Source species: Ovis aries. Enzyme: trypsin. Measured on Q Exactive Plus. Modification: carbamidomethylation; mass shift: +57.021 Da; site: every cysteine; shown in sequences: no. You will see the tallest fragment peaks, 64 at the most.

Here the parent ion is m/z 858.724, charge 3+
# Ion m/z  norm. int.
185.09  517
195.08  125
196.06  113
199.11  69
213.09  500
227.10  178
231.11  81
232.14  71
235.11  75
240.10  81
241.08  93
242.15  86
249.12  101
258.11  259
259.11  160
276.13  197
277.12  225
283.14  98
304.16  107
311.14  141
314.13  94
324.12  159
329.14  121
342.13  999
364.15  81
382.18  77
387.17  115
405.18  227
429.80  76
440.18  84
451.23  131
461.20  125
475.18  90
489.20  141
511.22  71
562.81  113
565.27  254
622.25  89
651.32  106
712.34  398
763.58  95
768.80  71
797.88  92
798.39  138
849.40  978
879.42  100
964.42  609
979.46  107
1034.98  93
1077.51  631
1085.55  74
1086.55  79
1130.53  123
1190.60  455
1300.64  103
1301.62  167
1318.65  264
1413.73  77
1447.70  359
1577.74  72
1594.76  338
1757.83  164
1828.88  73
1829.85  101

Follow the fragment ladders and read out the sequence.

Since the precursor at m/z 858.724 has charge 3+, its neutral mass is 2573.150 Da.

y-ion series, C-terminus onward, starting at 19.018 (water plus a proton):
y2 304.16: +285.14 = a gap, perhaps E + R, or V + W
y3 451.23: +147.07 = F
y4 565.27: +114.04 = N
y5 712.34: +147.07 = F
y6 849.40: +137.06 = H
y7 964.42: +115.02 = D
y8 1077.51: +113.09 = L/I
y9 1190.60: +113.09 = L/I
y10 1318.65: +128.05 = Q
y11 1447.70: +129.05 = E
y12 1594.76: +147.06 = F
y13 1757.83: +163.07 = Y
From the final y ion to the full peptide (MH+): 816.33 = an unresolved gap

In the b series, reading runs from the N-terminus and begins at a proton (1.007):
b2 213.09: +212.08 = a gap, perhaps D + P
b3 342.13: +129.04 = E
b4 489.20: +147.07 = F

The complement of y 1757.83 lies 328.13 from b 489.20: an unresolved gap

Together the steps give [gap 212.08]EF[gap 328.13]YFEQLLDHFNF[gap 285.14], with each open stretch written as its mass. Leu and Ile weigh the same, so both are written L.

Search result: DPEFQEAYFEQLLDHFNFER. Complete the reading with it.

The gap of 212.08 is DP, calculated 212.080.
The gap of 328.13 is QEA, calculated 328.138.
The gap of 285.14 is ER, calculated 285.144.
The whole peptide comes to 2573.150 Da, against 2573.150 measured.

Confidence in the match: 99%
Ion assignments: a2 = 185.09, b2-H2O = 195.08, PE-CO internal = 199.11, b2 = 213.09, PE internal = 227.10, AY internal = 235.11, QE-H2O internal = 240.10, QL internal = 242.15, EF-CO internal = 249.12, QE internal = 258.11, EF-H2O internal = 259.11, FQ internal = 276.13, EF internal = 277.12, y4++ = 283.14, y2 = 304.16, YF internal = 311.14, a3 = 314.13, b3-H2O = 324.12, QEA internal = 329.14, b3 = 342.13, EAY internal = 364.15, AYF internal = 382.18, EFQ-H2O internal = 387.17, EFQ internal = 405.18, YFE internal = 440.18, y3 = 451.23, a4 = 461.20, b4 = 489.20, EAYF internal = 511.22, y4 = 565.27, y10-NH3++ = 651.32, y5 = 712.34, y12++ = 797.88, y12++ iso1 = 798.39, y6 = 849.40, y13++ = 879.42, y7 = 964.42, y15++ = 979.46, y16-NH3++ = 1034.98, y8 = 1077.51, y9 = 1190.60, y10-H2O = 1300.64, y10-NH3 = 1301.62, y10 = 1318.65, y11 = 1447.70, y12-NH3 = 1577.74, y12 = 1594.76, y13 = 1757.83